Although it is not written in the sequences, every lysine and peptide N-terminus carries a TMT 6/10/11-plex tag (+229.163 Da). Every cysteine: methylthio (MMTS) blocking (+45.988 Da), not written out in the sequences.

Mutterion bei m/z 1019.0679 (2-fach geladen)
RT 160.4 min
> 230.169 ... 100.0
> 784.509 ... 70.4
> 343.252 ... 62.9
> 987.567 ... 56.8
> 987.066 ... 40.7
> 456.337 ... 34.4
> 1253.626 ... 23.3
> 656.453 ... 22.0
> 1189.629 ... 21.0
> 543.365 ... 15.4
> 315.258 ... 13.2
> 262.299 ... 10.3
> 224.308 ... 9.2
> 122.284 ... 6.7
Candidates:
* LLSLQPPGM[Oxidation]TPVSQAPR: 0.90
Molecular formula: C87[13C]4H154N23[15N]O26S
Error: -3.9 ppm
Share of listed intensity explained: 95%
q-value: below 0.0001
Labelled peaks: intact tag = 230.169, a1 = 315.258, b1 = 343.252, b2 = 456.337, b3 = 543.365, b4 = 656.453, b5 = 784.509, prec-CH4SO^2 = 987.066, prec-CH4SO^2 isotope = 987.567, y12-CH4SO = 1189.629, y12 = 1253.626

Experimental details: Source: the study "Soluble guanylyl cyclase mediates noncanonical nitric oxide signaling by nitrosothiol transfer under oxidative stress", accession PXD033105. Organisms in this study: Mus musculus and Rattus norvegicus. Digestion enzyme: trypsin. Recorded on Q Exactive HF.